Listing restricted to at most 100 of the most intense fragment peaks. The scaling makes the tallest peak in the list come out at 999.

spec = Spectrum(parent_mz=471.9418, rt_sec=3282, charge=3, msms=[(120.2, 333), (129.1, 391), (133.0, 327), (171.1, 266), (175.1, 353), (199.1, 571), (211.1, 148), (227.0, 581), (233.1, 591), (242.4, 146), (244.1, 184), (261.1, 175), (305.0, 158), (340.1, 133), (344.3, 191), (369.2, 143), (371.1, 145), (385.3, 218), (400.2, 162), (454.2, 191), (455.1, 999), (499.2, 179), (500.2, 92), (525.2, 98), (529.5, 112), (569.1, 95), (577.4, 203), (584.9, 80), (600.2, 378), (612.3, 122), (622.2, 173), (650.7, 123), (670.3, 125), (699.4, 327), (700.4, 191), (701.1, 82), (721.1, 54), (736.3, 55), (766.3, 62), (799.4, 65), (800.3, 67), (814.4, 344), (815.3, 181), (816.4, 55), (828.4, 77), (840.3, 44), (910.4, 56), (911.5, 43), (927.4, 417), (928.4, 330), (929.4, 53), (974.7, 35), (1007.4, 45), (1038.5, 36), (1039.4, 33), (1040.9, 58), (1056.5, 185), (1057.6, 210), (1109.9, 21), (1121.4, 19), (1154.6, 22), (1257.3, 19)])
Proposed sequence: IFPELDVTVRPK
Probability: 99%
Formula: C66H108N16O18; Monoisotopic mass: 1412.8028 Da; Precursor mass error: +0.6 ppm; Explained intensity: 43%; Backbone bonds with an ion: 8 of 11; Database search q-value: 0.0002; Precursor neutral mass: 1412.804 Da; Order taken from the database: L5-D6, V7-T8, P11-K12
Explained peaks:
m/z 129.1: y1-H2O
m/z 227.0: y2-NH3
m/z 233.1: a2
m/z 244.1: y2
m/z 261.1: b2
m/z 340.1: b3-H2O
m/z 385.3: y10^3
m/z 400.2: y3
m/z 499.2: y4
m/z 577.4: y10^2
m/z 600.2: b5 or y5
m/z 650.7: y11^2
m/z 699.4: y6
m/z 700.4: y6 iso1
m/z 814.4: y7 or b7
m/z 910.4: y8-NH3
m/z 927.4: y8
m/z 1038.5: y9-H2O
m/z 1056.5: y9

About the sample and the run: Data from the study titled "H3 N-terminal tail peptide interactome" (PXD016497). The biological material was derived from Xenopus laevis. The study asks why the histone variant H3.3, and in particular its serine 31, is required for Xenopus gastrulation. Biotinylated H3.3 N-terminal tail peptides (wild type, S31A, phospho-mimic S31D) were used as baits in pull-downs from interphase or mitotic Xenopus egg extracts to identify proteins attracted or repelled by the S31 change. Experimental condition: material: egg extract; extract: biotinylated H3.3 N-terminal tail peptide pull-down, streptavidin beads. Enzyme used for proteolysis: trypsin. Spectra were recorded on Orbitrap Fusion using HCD fragmentation. The fragment scans are low resolution (about ±0.5 m/z).